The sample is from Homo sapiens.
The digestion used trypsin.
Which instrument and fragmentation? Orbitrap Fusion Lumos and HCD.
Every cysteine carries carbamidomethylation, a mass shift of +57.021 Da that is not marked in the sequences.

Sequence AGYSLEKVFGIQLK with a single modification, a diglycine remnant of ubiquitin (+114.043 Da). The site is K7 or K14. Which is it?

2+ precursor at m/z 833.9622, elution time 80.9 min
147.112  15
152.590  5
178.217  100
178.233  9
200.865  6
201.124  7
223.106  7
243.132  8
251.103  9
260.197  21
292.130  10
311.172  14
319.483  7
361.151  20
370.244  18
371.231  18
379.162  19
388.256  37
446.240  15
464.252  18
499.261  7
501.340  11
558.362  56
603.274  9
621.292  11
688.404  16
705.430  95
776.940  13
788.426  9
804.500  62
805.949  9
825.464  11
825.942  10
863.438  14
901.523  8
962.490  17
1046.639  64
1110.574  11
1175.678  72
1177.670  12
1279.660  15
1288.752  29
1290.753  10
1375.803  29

The ion evidence from y5 at 558.362, y6 at 705.430 and y7 at 804.500 matches a modified K7 and not a modification on K14. The modification is assigned to K7: AGYSLEK[GG]VFGIQLK.

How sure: very high, 99%
Fragment matches: 147.112 = y1, 201.124 = internal-SL, 223.106 = internal-YS-CO, 251.103 = internal-YS, 260.197 = y2, 292.130 = b3, 361.151 = b4-H2O, 370.244 = y3-H2O, 371.231 = y3-NH3, 379.162 = b4, 388.256 = y3, 446.240 = internal-FGIQ, 501.340 = y4, 558.362 = y5, 603.274 = b6-H2O, 621.292 = b6, 688.404 = y11^2+, 705.430 = y6, 804.500 = y7, 863.438 = b7, 962.490 = b8, 1046.639 = y8, 1175.678 = y9, 1279.660 = b11, 1288.752 = y10, 1375.803 = y11